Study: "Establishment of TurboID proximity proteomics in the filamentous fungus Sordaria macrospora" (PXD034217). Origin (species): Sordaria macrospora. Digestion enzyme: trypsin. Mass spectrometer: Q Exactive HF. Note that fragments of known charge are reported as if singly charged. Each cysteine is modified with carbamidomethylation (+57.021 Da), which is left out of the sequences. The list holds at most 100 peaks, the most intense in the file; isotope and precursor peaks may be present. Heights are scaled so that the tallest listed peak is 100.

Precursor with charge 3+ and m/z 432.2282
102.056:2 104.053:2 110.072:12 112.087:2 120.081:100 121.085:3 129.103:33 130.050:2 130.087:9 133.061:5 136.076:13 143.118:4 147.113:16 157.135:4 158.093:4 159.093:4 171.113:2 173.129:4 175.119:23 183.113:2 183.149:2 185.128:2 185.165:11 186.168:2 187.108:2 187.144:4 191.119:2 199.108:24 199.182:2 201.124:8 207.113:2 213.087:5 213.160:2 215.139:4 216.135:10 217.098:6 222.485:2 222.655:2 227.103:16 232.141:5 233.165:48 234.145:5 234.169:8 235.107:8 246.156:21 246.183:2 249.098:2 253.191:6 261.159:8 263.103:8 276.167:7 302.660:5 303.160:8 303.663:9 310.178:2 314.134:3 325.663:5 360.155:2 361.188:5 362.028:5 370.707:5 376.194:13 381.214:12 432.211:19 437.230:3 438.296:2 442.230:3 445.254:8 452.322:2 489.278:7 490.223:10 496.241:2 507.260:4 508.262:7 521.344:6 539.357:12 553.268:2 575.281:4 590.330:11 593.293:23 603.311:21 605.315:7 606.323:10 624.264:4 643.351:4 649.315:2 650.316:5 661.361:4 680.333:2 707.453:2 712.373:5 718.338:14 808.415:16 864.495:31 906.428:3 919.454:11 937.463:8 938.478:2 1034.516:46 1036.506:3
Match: LFPESKPDFSK (confidence 99%)
Elemental formula: C61H91N13O18 | Error: +1.7 ppm | Bonds covered: 8 of 10 | Taxon: Sordaria macrospora | Observed mass: 1293.663 Da | Specificity: one end was not made by the enzyme | Order not shown by the fragments: L1-F2, S5-K6
Peaks accounted for: imm(E) 102.056, imm(F) 120.081, imm(F) 13C 121.085, y1-18 129.103, y1-17 130.087, y1 147.113, y2-18 216.135, a2 233.165, y2 234.145, a2 13C 234.169, b2 261.159, internal PES 314.134, internal PDF 360.155, y3 381.214, internal PESK 442.230, y4 496.241, y5-18 575.281, y5 593.293, y7 808.415, y8-18 919.454, y8 937.463, y9 1034.516